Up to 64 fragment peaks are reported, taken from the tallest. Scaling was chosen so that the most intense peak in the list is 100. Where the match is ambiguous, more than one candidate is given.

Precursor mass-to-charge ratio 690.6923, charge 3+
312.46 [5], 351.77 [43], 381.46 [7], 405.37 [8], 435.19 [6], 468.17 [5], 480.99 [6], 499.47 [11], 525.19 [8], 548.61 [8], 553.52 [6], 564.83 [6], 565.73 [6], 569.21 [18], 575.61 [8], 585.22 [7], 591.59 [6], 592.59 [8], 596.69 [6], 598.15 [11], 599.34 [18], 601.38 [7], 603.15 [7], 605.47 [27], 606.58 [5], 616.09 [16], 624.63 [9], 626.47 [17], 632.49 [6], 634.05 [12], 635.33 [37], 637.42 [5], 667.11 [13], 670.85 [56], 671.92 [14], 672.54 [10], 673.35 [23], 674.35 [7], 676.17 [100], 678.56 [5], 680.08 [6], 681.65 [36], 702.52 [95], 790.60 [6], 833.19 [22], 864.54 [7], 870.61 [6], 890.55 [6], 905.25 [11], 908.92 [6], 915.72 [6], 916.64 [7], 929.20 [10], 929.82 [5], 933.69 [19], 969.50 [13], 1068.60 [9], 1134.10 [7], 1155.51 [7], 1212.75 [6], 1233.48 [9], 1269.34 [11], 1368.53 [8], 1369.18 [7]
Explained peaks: b14-H2O++ (676.17) | y7+ (702.52) | y7++ (351.77) | b13++ (635.33) | y6+ (605.47) | b11-H2O++ (569.21) | b13-H2O++ (626.47) | y19+++ (634.05) | b6+ or b12-H2O++ (598.15) | b9+ (905.25) | b5+ (499.47) | b14+ (1368.53) | b11+ (1155.51) | b12+ (1212.75) | y6+ isotope (606.58)
Call: GNEVVVVAHSYGGVPSSNAVK 90%
Modifications: none | Calculated monoisotopic mass: 2069.0542 Da | Error: +0.4 ppm | Share of listed intensity explained: 45% | Cleavages seen: 8 of 20 | Measured neutral mass: 2069.055 Da | Order taken from the database: G1-N2, E3-V5, V6-H9, S10-Y11, S16-K21

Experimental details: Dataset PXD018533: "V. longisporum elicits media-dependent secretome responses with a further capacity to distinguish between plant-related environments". The sample was obtained from Verticillium longisporum. The sample: strain: Vl43; material: culture supernatant (exoproteome); medium: simulated xylem medium; time: 4 days in test medium after 4 days pre-culture. The proteins had been digested by trypsin. Mass spectrometer: LTQ Orbitrap Velos. Fragmentation method: CID. Fragments were measured at unit resolution, so match them within 0.5 m/z.